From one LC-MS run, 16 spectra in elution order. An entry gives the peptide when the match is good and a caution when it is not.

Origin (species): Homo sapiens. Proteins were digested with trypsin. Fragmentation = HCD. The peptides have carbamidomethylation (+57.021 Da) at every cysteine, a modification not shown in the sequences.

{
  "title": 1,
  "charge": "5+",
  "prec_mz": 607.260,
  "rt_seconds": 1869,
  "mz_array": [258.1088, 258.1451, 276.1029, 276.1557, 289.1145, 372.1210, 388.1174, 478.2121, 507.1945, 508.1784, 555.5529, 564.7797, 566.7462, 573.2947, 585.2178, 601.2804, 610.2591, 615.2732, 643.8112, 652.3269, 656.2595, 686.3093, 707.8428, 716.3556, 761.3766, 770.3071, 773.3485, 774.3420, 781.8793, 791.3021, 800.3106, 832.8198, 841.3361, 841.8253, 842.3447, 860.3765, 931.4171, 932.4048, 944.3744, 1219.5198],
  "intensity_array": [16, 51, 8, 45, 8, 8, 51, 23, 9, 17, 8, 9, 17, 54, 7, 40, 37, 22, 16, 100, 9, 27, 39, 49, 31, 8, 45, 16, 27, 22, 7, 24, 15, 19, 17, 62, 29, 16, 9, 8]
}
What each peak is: 276.1557 -> y2; 478.2121 -> y4; 615.2732 -> y5; 686.3093 -> y6; 773.3485 -> y7; 860.3765 -> y8; 931.4171 -> y9; 566.7462 -> y11(2+); 1219.5198 -> y12; 610.2591 -> y12(2+); 774.3420 -> y15(2+); 258.1451 -> y2-H2O; 507.1945 -> b5-H2O; 508.1784 -> b5-NH3; 791.3021 -> b15-NH3(2+); 841.3361 -> b16-H2O(2+); 841.8253 -> b16-NH3(2+); 289.1145 -> internal-SSN
Matches: {"QGHSDSHYSSHSSSNTLSSNASSAHSDEK isolated at M+1": "75%", "Q[+0.9840]GHSDSHYSSHSSSNTLSSNASSAHSDEK": "10%"}

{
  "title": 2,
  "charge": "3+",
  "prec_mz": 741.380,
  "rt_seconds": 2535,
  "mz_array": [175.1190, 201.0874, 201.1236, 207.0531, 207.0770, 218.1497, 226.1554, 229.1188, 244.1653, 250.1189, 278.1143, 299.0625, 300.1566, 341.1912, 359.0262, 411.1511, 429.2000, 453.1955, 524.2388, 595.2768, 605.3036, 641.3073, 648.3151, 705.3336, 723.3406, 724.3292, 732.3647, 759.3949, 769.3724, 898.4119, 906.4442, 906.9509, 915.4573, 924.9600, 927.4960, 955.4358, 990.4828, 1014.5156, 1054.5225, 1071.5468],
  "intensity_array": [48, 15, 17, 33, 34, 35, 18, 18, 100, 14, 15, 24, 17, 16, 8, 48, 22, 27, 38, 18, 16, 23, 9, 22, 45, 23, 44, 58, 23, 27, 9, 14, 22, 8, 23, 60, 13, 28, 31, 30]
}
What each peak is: 244.1653 -> y2; 927.4960 -> y9; 1071.5468 -> y11; 341.1912 -> b3; 759.3949 -> b7; 1014.5156 -> b10; 648.3151 -> b13(2+); 732.3647 -> b15(2+); 226.1554 -> y2-H2O; 1054.5225 -> y11-NH3; 605.3036 -> b6-NH3; 915.4573 -> b19-H2O(2+)
Matches: {"PSRPPSHPSAHGSPAPVSTMPK": "90%"}
Modifications: none
Calculated mass: 2221.1062 Da

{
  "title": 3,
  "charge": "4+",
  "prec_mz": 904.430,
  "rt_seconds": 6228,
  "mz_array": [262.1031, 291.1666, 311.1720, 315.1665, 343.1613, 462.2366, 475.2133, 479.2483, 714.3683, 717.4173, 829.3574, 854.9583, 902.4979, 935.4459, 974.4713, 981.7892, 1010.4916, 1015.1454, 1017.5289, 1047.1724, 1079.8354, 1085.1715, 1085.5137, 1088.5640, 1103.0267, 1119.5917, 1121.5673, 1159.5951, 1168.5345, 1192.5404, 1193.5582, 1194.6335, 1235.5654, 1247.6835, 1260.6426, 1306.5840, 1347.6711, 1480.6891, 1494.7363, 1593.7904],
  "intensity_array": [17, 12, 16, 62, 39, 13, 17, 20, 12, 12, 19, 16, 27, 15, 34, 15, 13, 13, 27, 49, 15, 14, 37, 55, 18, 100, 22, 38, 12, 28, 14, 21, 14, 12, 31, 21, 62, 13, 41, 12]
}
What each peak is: 291.1666 -> y3; 479.2483 -> y5; 1119.5917 -> y11; 1247.6835 -> y12; 974.4713 -> y18(2+); 1103.0267 -> y21(2+); 981.7892 -> y27(3+); 1047.1724 -> y29(3+); 1085.1715 -> y30(3+); 262.1031 -> b3; 475.2133 -> b5; 343.1613 -> b4-H2O; 311.1720 -> internal-VNP; 1085.5137 -> y30(3+)+i
Matches: {"SSSVNPVLEETHEGEAPGCEEQKPTSEILSTSGK isolated at M+1": "90%"}
Modifications: only the fixed ones
Calculated mass: 3612.6737 Da

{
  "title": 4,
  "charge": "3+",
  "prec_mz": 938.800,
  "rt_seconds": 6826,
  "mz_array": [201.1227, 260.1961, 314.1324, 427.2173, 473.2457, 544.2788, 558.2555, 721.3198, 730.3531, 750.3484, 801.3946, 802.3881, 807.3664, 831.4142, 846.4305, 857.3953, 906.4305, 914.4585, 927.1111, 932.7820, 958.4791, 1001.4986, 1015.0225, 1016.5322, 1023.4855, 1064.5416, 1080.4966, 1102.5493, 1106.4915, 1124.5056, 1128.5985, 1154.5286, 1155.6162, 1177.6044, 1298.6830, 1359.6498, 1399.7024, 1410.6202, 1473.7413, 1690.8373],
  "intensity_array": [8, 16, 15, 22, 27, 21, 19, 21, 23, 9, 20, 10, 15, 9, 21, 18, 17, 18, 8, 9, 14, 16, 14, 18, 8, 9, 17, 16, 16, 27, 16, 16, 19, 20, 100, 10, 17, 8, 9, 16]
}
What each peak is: 473.2457 -> y5; 544.2788 -> y6; 730.3531 -> y7; 801.3946 -> y8; 1001.4986 -> y10; 1102.5493 -> y11; 1298.6830 -> y13; 1399.7024 -> y14; 1690.8373 -> y17; 914.4585 -> y18(2+); 1124.5056 -> b11; 807.3664 -> b16(2+); 1106.4915 -> b11-H2O; 750.3484 -> b15-NH3(2+); 932.7820 -> precursor-H2O(3+); 201.1227 -> internal-LS
Matches: {"PSSGCAQVLSHPGHTPVTSLAWAPSGGR": "90%"}
Modifications: only the fixed ones
Calculated mass: 2813.3667 Da

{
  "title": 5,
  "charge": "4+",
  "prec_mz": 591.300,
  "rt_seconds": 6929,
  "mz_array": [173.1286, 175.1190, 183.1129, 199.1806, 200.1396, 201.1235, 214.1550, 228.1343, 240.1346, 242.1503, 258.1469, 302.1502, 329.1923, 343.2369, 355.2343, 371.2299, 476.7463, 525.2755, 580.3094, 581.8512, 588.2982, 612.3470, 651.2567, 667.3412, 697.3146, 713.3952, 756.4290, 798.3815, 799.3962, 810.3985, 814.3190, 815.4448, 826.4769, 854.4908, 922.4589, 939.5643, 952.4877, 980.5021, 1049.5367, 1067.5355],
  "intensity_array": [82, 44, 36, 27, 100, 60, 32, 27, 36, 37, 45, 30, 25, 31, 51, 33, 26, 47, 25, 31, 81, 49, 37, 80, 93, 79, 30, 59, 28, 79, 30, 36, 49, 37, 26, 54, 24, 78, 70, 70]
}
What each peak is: 588.2982 -> y5; 952.4877 -> y8; 476.7463 -> y8(2+); 1049.5367 -> y9; 525.2755 -> y9(2+); 1067.5355 -> y19(2+); 228.1343 -> b2; 258.1469 -> y2-H2O; 200.1396 -> a2
Matches: {"NLDAVHDITVAYPHNIPQSEK isolated at M+1": "60%"}

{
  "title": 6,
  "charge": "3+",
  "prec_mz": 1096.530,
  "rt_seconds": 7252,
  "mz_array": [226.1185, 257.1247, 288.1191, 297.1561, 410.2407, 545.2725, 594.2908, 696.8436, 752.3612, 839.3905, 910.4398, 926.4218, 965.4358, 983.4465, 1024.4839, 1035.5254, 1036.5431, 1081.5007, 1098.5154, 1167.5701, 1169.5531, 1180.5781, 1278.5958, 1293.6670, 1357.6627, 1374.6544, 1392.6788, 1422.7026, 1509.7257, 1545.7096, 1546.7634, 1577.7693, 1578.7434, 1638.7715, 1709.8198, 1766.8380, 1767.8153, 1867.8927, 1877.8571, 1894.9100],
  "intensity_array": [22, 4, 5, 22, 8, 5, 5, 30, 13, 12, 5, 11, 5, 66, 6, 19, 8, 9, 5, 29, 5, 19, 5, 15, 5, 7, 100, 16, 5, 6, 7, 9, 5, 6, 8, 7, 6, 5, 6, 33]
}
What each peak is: 594.2908 -> y5; 752.3612 -> y7; 839.3905 -> y8; 926.4218 -> y9; 983.4465 -> y10; 1167.5701 -> y12; 1392.6788 -> y14; 696.8436 -> y14(2+); 1577.7693 -> y16; 545.2725 -> b5; 910.4398 -> b8; 1024.4839 -> b9; 1081.5007 -> b10; 1180.5781 -> b11; 1293.6670 -> b12; 1422.7026 -> b13; 1509.7257 -> b14; 1638.7715 -> b15; 1709.8198 -> b16; 1766.8380 -> b17; 1894.9100 -> b18; 965.4358 -> y10-H2O; 1278.5958 -> y13-NH3; 1374.6544 -> y14-H2O; 1877.8571 -> b18-NH3; 226.1185 -> internal-QP; 257.1247 -> internal-AGQ; 288.1191 -> internal-SEA; 297.1561 -> internal-PQA; 410.2407 -> internal-PQAL
Matches: {"VMSNLVEHNGVLESEAGQPQALGSSGTCSSLK isolated at M+1": "90%"}
Modifications: only the fixed ones
Calculated mass: 3285.5606 Da

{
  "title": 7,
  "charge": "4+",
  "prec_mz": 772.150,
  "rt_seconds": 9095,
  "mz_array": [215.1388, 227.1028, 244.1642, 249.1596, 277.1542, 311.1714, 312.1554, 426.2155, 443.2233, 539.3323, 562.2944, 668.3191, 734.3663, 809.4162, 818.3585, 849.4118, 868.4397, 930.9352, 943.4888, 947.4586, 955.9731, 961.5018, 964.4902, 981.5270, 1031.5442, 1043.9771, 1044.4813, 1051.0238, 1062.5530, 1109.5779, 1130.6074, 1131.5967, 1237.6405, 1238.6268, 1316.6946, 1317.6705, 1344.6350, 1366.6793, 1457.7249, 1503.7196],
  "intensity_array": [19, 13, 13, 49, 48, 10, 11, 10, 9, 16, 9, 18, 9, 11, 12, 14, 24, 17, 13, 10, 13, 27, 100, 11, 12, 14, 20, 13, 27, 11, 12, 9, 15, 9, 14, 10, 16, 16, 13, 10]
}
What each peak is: 426.2155 -> y3; 668.3191 -> y5; 868.4397 -> y7; 981.5270 -> y8; 1109.5779 -> y9; 1237.6405 -> y10; 1366.6793 -> y11; 1503.7196 -> y12; 964.4902 -> y16(2+); 1062.5530 -> y18(2+); 277.1542 -> b2; 734.3663 -> b7; 961.5018 -> b9; 955.9731 -> y16-NH3(2+); 943.4888 -> b9-H2O; 249.1596 -> a2; 311.1714 -> internal-NPV; 312.1554 -> internal-PVD; 443.2233 -> internal-SLNQ; 562.2944 -> internal-PVDLH
Matches: {"LYLEGTGINPVPVDLHEQQLSLNQHNR isolated at M+1": "85%", "LYLEGTGIN[+0.9840]PVPVDLHEQQLSLNQHNR": "5%"}
Modifications: none
Calculated mass: 3083.5788 Da

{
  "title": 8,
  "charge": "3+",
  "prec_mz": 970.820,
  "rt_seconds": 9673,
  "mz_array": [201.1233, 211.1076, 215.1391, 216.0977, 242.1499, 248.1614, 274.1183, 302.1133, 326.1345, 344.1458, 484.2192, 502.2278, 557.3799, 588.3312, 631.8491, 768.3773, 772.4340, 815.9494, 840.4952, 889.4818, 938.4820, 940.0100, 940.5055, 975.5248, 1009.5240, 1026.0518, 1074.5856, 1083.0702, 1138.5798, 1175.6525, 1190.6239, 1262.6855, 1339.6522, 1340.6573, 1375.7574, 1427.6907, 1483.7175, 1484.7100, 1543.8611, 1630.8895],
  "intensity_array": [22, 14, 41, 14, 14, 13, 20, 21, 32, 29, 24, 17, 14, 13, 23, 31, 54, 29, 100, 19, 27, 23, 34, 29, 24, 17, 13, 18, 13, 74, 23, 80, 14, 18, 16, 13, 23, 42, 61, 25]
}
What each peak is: 557.3799 -> y5; 840.4952 -> y8; 1175.6525 -> y11; 588.3312 -> y11(2+); 1262.6855 -> y12; 631.8491 -> y12(2+); 1375.7574 -> y13; 1543.8611 -> y15; 772.4340 -> y15(2+); 1630.8895 -> y16; 815.9494 -> y16(2+); 889.4818 -> y17(2+); 940.0100 -> y18(2+); 975.5248 -> y19(2+); 1026.0518 -> y20(2+); 1083.0702 -> y21(2+); 1190.6239 -> y23(2+); 344.1458 -> b3; 1138.5798 -> y22-NH3(2+); 211.1076 -> b2-H2O; 326.1345 -> b3-H2O; 201.1233 -> a2; 216.0977 -> internal-SQ; 274.1183 -> internal-WS; 302.1133 -> internal-DW; 940.5055 -> y18(2+)+i
Matches: {"EVDWSQNTATFSPAISPTHPGEGLVLR isolated at M+1": "90%"}
Modifications: none
Calculated mass: 2908.4355 Da

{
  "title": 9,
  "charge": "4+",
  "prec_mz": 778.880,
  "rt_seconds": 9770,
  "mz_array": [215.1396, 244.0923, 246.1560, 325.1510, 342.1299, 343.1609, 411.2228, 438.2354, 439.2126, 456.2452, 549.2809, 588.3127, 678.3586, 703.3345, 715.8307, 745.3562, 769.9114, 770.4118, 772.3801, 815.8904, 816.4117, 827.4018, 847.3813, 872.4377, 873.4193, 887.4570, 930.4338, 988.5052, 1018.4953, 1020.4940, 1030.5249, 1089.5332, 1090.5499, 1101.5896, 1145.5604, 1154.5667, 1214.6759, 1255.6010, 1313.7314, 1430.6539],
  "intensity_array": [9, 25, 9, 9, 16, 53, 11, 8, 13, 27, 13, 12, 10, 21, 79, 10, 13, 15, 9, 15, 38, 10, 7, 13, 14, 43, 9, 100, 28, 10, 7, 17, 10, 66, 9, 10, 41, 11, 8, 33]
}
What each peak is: 549.2809 -> y4; 1018.4953 -> y8; 1089.5332 -> y9; 1430.6539 -> y12; 715.8307 -> y12(2+); 772.3801 -> y13(2+); 815.8904 -> y14(2+); 872.4377 -> y15(2+); 745.3562 -> b6; 873.4193 -> b7; 930.4338 -> b8; 1255.6010 -> b11; 342.1299 -> internal-PED
Matches: {"MKEEQVQGPVELLSIPEDAPEKDWTSR isolated at M+1": "90%"}
Modifications: none
Calculated mass: 3110.5230 Da

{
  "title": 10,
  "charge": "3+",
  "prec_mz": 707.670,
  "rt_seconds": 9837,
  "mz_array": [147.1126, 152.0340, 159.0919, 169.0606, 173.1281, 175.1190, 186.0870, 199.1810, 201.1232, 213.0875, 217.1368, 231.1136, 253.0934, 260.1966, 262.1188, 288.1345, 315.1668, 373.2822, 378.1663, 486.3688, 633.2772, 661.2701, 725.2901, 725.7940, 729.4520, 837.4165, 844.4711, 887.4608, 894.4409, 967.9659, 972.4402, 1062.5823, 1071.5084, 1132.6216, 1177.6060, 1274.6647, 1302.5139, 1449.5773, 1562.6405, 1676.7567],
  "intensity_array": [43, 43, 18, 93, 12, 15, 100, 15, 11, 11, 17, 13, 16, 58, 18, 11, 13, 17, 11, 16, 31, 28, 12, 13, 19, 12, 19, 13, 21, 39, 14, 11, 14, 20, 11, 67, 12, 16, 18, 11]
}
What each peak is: 147.1126 -> y1; 260.1966 -> y2; 373.2822 -> y3; 486.3688 -> y4; 729.4520 -> y6; 844.4711 -> y7; 1062.5823 -> y9; 1177.6060 -> y10; 1274.6647 -> y11; 837.4165 -> y14(2+); 894.4409 -> y15(2+); 967.9659 -> y16(2+); 186.0870 -> b2; 169.0606 -> b2-NH3; 213.0875 -> internal-PD; 253.0934 -> internal-DH; 262.1188 -> internal-FN
Matches: {"GQFNFDHPDAFDNELILK isolated at M+1": "90%"}
Modifications: none
Calculated mass: 2119.0011 Da

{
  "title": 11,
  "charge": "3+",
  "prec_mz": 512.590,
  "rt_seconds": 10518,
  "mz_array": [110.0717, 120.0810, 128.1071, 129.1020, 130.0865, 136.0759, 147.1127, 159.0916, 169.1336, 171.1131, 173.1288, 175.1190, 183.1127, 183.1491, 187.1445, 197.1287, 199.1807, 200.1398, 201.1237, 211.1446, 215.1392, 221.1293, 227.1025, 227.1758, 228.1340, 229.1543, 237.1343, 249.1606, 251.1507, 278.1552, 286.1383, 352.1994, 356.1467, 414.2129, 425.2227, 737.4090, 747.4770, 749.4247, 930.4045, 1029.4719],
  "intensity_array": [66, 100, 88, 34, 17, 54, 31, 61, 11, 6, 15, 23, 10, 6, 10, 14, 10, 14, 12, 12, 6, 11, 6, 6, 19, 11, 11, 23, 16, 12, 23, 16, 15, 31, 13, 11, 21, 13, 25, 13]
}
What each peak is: 147.1127 -> y1; 278.1552 -> y2; 425.2227 -> y3; 930.4045 -> y8; 1029.4719 -> y9; 129.1020 -> y1-H2O; 130.0865 -> y1-NH3; 128.1071 -> a1; 229.1543 -> a2; 187.1445 -> internal-TL-CO; 197.1287 -> internal-TL-H2O; 215.1392 -> internal-TL; 237.1343 -> internal-HV; 251.1507 -> internal-LH; 352.1994 -> internal-TLH; 110.0717 -> immonium H; 120.0810 -> immonium F
Matches: {"[+42.0106]-LTLHVGDGFEFMK": "90%"}
Modifications: acetylation on the N-terminus
Calculated mass: 1534.7490 Da

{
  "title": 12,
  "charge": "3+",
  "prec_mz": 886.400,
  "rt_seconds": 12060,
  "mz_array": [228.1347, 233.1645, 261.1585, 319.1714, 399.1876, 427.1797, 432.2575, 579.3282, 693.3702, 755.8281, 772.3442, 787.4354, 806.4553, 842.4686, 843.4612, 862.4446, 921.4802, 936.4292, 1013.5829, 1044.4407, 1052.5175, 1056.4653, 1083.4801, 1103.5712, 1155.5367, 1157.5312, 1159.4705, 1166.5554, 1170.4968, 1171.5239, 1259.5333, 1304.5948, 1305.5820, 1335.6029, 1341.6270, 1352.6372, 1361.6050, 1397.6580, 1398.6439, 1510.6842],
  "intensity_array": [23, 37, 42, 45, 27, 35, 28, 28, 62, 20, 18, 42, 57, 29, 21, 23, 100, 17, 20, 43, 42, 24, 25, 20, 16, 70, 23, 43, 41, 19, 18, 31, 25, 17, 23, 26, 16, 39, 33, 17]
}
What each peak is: 319.1714 -> y3; 432.2575 -> y4; 579.3282 -> y5; 693.3702 -> y6; 806.4553 -> y7; 921.4802 -> y8; 1052.5175 -> y9; 1166.5554 -> y10; 1352.6372 -> y12; 1044.4407 -> b9; 1157.5312 -> b10; 1304.5948 -> b11; 1361.6050 -> b12; 1335.6029 -> y12-NH3; 228.1347 -> internal-LN; 233.1645 -> internal-LF-CO; 261.1585 -> internal-LF
Matches: {"FDTPHPEGYLFGENMDLNFLGSR isolated at M+1": "90%"}
Modifications: none
Calculated mass: 2655.2064 Da

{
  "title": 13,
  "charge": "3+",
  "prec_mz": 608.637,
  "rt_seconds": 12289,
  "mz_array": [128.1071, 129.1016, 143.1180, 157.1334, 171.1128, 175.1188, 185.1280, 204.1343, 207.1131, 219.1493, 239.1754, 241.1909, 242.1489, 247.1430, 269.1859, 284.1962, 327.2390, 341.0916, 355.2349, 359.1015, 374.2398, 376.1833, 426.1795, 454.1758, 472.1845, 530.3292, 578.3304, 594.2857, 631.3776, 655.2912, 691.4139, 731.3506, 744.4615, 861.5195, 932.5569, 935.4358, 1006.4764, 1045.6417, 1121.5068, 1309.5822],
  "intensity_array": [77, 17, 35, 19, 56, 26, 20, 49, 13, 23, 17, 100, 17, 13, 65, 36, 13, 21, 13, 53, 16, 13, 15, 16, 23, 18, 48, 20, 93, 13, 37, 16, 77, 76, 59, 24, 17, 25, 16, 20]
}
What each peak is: 204.1343 -> y2; 376.1833 -> y4; 594.2857 -> y6; 731.3506 -> y7; 935.4358 -> y9; 1006.4764 -> y10; 1121.5068 -> y11; 1309.5822 -> y13; 655.2912 -> y13(2+); 269.1859 -> b2; 129.1016 -> y1-H2O; 128.1071 -> a1; 241.1909 -> a2
Matches: {"[+42.0106]-LLVFSTDAGFHFAGDGK": "99%"}
Modifications: acetylation on the N-terminus
Calculated mass: 1822.8890 Da

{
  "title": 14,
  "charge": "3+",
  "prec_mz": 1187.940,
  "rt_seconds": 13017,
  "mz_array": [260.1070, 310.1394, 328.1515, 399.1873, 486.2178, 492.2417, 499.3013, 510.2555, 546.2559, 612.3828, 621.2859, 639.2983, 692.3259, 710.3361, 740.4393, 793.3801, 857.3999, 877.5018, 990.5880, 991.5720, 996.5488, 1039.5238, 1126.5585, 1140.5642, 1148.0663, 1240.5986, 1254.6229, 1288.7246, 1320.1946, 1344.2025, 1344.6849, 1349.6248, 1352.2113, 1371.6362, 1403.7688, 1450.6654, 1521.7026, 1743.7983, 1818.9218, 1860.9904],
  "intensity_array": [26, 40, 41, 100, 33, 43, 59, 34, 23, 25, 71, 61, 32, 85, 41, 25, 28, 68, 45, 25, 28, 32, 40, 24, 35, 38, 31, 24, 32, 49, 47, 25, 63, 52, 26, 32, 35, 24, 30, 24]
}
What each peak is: 499.3013 -> y5; 612.3828 -> y6; 740.4393 -> y7; 877.5018 -> y8; 990.5880 -> y9; 1288.7246 -> y12; 1403.7688 -> y13; 1140.5642 -> y22(2+); 1344.6849 -> y26(2+); 510.2555 -> b5-NH3; 639.2983 -> b6-NH3; 710.3361 -> b7-NH3; 857.3999 -> b8-NH3; 310.1394 -> internal-PTE-H2O; 328.1515 -> internal-PTE; 399.1873 -> internal-PTEA; 546.2559 -> internal-PTEAF
Matches: {"QLSPTEAFPVLVGDMDNSGSLN[+0.9840]AQVIHQLGPGLR": "40%", "QLSPTEAFPVLVGDMDNSGSLNAQ[+0.9840]VIHQLGPGLR": "35%", "Q[+0.9840]LSPTEAFPVLVGDMDNSGSLNAQVIHQLGPGLR": "5%"}

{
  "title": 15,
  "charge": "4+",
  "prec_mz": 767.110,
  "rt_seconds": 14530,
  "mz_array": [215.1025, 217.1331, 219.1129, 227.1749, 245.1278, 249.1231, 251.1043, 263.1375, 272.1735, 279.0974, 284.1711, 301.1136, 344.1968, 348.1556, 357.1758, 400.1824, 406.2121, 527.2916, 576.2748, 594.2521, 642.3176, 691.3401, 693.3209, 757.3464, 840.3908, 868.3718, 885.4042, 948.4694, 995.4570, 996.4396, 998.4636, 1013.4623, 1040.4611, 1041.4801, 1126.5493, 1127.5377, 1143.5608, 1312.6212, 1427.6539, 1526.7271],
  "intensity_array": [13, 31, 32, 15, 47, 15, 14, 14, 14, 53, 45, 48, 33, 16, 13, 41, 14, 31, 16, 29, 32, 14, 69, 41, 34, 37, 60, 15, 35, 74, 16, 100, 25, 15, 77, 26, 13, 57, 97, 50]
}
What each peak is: 284.1711 -> y2; 527.2916 -> y5; 642.3176 -> y6; 757.3464 -> y7; 885.4042 -> y8; 1013.4623 -> y9; 1126.5493 -> y10; 1312.6212 -> y11; 1427.6539 -> y12; 1526.7271 -> y13; 279.0974 -> b2; 594.2521 -> b5; 693.3209 -> b6; 840.3908 -> b7; 1040.4611 -> b9; 868.3718 -> y8-NH3; 995.4570 -> y9-H2O; 996.4396 -> y9-NH3; 251.1043 -> a2; 215.1025 -> internal-VN[+0.9840]; 217.1331 -> internal-PF-CO; 219.1129 -> internal-FA; 245.1278 -> internal-PF; 344.1968 -> internal-PFV; 348.1556 -> internal-FAE; 691.3401 -> internal-PFVFAE
Matches: {"YDAPFVFAEVN[+0.9840]ADVVDWIQQDDGSVHK": "65%", "YDAPFVFAEVNADVVDWIQQDDGSVHK isolated at M+1": "35%"}

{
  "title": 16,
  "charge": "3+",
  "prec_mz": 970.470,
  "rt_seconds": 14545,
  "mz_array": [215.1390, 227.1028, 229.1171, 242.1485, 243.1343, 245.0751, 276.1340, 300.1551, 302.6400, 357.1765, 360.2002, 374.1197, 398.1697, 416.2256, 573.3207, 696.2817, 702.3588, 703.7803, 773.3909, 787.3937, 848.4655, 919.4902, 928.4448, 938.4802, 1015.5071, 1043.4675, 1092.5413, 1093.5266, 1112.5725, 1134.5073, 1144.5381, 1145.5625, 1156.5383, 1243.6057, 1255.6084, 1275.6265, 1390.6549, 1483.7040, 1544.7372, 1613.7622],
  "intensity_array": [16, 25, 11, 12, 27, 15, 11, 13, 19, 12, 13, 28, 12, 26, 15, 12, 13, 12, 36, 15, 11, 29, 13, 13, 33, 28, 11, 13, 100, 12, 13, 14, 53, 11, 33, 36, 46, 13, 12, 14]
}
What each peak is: 573.3207 -> y5; 702.3588 -> y6; 773.3909 -> y7; 1015.5071 -> y9; 1112.5725 -> y10; 1275.6265 -> y11; 1390.6549 -> y12; 245.0751 -> b2; 374.1197 -> b3; 1613.7622 -> y14-H2O; 300.1551 -> internal-EGI; 357.1765 -> internal-QID
Matches: {"[+42.0106]-DSEMGQQSLLFQIDYPEIAEGIMPR": "90%"}
Modifications: acetylation on the N-terminus
Calculated mass: 2908.3623 Da